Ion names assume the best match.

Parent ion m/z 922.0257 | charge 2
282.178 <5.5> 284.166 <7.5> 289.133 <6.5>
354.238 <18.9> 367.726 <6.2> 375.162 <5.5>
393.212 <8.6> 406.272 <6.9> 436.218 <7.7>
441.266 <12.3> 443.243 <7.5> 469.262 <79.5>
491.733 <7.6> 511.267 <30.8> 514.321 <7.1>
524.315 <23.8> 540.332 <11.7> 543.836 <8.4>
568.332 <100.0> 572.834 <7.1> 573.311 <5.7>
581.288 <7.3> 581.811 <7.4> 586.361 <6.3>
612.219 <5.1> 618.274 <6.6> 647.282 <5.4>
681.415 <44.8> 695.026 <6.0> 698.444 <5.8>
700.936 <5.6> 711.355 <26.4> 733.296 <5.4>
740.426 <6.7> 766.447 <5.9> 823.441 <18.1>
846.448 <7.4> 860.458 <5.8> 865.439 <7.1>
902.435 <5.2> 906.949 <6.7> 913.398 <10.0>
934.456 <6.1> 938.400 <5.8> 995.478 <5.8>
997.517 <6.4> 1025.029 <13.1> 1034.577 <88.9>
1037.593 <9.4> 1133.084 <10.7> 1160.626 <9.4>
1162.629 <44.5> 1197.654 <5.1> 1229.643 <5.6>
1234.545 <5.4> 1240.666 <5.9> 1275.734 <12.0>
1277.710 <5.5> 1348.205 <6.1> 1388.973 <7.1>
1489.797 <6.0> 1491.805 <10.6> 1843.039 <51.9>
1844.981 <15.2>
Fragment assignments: 511.267 y4 | 711.355 y6 | 1034.577 y9 | 1162.629 y10 | 581.811 y10(2+) | 1275.734 y11 | 1489.797 y13 | 354.238 b3 | 469.262 b4 | 568.332 b5 | 681.415 b6 | 573.311 y10-NH3(2+) | 441.266 a4 | 1843.039 precursor
Call: [+26.0157]-TLIDVLQPLIAEHQAR (confidence 40%); alternatively another sequence or form (confidence 60%)

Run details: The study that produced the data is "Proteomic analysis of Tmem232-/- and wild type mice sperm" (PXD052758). The origin of the sample is Mus musculus. Sample details: material: sperm from caudal epididymis; time: 8 weeks old; multiplexed genotypes: Tmem232 knockout and wild type. The protease here was trypsin. Instrument for these spectra: timsTOF Pro. The peak lists were processed by MaxQuant, which moves fragments of known charge to their 1+ m/z.